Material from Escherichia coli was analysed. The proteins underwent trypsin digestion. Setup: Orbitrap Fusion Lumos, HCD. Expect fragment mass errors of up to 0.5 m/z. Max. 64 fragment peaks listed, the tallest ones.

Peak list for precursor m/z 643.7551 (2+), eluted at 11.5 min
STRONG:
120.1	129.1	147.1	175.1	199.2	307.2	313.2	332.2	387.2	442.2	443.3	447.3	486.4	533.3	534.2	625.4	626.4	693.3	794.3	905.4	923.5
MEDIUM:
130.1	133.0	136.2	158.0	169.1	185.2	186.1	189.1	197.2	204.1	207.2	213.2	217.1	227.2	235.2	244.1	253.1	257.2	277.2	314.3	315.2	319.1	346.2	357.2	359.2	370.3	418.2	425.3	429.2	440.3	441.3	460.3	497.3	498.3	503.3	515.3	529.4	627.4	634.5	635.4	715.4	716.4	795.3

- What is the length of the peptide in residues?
  The peptide has 10 residues.

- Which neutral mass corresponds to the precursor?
  1285.496 Da, obtained as 2 × (m/z − 1.00728).

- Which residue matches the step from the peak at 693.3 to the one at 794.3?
  A residue mass of 101.0, that of threonine (T), matches the observed gap of 101.0.

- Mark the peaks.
  147.1 (y1); 307.2 (y2); 533.3 (y4); 693.3 (y5); 794.3 (y6); 923.5 (y7); 217.1 (b2); 129.1 (y1-H2O); 418.2 (y3-H2O); 515.3 (y4-H2O); 905.4 (y7-H2O); 199.2 (b2-H2O); 346.2 (b3-H2O); 189.1 (a2); 120.1 (Imm-F); 534.2 (y4 iso1); 795.3 (y6 iso1)

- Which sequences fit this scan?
  ESFETC[Carbamidomethyl]PEC[Carbamidomethyl]K
How sure: secure
Also possible: none

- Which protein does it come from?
  Formate hydrogenlyase subunit 6 (hycF, P16432), residues 150 to 159.

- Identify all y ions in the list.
  y1, y2, y4, y5, y6 and y7.

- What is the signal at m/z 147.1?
  Peak m/z 147.1 -> y1: the last residue (K), charge 1+.

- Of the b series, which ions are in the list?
  b2.